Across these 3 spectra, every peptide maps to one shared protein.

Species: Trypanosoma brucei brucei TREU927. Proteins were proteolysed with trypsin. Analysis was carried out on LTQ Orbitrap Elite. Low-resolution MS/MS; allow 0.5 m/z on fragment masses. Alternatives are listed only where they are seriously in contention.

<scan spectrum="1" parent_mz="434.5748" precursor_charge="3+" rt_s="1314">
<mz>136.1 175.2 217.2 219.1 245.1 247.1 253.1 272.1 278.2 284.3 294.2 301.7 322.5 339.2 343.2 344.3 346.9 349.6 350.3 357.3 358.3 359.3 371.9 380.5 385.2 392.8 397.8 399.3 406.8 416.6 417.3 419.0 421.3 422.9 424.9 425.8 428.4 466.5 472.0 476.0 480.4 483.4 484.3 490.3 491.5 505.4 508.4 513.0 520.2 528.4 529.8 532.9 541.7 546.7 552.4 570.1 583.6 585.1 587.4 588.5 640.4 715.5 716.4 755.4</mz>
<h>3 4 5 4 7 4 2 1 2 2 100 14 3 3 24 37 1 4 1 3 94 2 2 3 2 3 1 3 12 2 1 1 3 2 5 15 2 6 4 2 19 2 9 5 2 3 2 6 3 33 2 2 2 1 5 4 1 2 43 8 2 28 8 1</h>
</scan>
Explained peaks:
y1 +R	175.2
y3 +PA	343.2
y4 +F	490.3
y5 +P	587.4
y5^2	294.2
y7^2 +PL	399.3
y9^2 +RA	513.0
y10^2 +N	570.1
b4	505.4
b5^2 +P	301.7
b6 +L	715.5
b6^2	358.3
b7^2 +P	406.8
b8^2 +F	480.4
y8-H2O^2	425.8
y5 isotope	588.5
b6 isotope	716.4
Peptide: YNRAPLPFPAR
Match probability: 99%

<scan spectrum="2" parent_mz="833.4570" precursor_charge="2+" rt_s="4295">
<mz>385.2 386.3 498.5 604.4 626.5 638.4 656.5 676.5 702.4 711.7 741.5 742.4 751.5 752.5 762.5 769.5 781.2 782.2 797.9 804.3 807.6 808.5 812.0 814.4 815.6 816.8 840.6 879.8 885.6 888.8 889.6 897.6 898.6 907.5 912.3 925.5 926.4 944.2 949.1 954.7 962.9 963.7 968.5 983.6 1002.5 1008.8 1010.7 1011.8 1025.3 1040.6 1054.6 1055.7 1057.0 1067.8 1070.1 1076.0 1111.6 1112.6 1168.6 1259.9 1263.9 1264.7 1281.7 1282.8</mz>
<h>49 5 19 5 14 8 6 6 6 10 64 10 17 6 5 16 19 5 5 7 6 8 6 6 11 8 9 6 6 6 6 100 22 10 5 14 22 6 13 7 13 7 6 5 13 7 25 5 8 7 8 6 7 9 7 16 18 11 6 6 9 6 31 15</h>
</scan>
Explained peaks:
y3 +PLR	385.2
y4 +L	498.5
y5 +Q	626.5
y6 +D	741.5
y7 +V	840.6
y8 +G	897.6
y9 +L	1010.7
y10 +T	1111.6
y12^2 +YF	711.7
b5	656.5
b6 +L	769.5
b8 +GV	925.5
b9 +D	1040.6
b10 +Q	1168.6
b11 +L	1281.7
b5-H2O	638.4
b6-H2O	751.5
b7-H2O	808.5
b8-H2O	907.5
y3 isotope	386.3
y6 isotope	742.4
b6-H2O isotope	752.5
y8 isotope	898.6
y9 isotope	1011.8
y10 isotope	1112.6
b11 isotope	1282.8
Peptide: LMYFTLGVDQLPLR
Match probability: 99%

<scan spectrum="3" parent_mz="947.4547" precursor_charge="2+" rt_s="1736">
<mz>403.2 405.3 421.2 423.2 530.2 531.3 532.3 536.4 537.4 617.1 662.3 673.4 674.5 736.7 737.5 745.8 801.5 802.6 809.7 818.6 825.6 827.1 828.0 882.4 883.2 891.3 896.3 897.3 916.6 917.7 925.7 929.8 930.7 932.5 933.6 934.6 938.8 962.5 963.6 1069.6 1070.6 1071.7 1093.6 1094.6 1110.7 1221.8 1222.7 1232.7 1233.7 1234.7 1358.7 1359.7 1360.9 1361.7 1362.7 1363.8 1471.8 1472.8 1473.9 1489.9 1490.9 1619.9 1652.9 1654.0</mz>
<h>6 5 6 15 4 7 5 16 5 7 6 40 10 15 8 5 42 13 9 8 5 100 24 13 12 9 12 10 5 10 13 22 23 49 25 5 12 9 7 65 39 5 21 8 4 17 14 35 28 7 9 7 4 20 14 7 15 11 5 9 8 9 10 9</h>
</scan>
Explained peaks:
y3 +FTR	423.2
y4 +L	536.4
y5 +H	673.4
y6 +Q	801.5
y7 +M	932.5
y8 +H	1069.6
y9 +Y	1232.7
y9^2	617.1
y10 +E	1361.7
y11 +Q	1489.9
y12 +Y	1652.9
y12^2	827.1
y13^2 +Q	891.3
b5	662.3
b6 +Y	825.6
b7 +H	962.5
b8 +M	1093.6
b10 +QH	1358.7
b11 +L	1471.8
b11^2 or y11-H2O^2	736.7
p-H2O^2	938.8
y4 isotope	537.4
y5 isotope	674.5
y6 isotope	802.6
y7 isotope	933.6
y8 isotope	1070.6
b8 isotope	1094.6
y9 isotope	1233.7
b10 isotope	1359.7
y10 isotope	1362.7
y11 isotope	1490.9
y12 isotope	1654.0
Peptide: IQYQEYHMQHLFTR
Match probability: 99%

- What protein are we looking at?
  Uncharacterized protein (Tb07.13M20.50, Q57YD4).

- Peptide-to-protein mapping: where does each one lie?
  LMYFTLGVDQLPLR (43-56), IQYQEYHMQHLFTR (98-111), YNRAPLPFPAR (146-156).

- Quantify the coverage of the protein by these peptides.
  The covered part amounts to 39 of 163 residues (24%).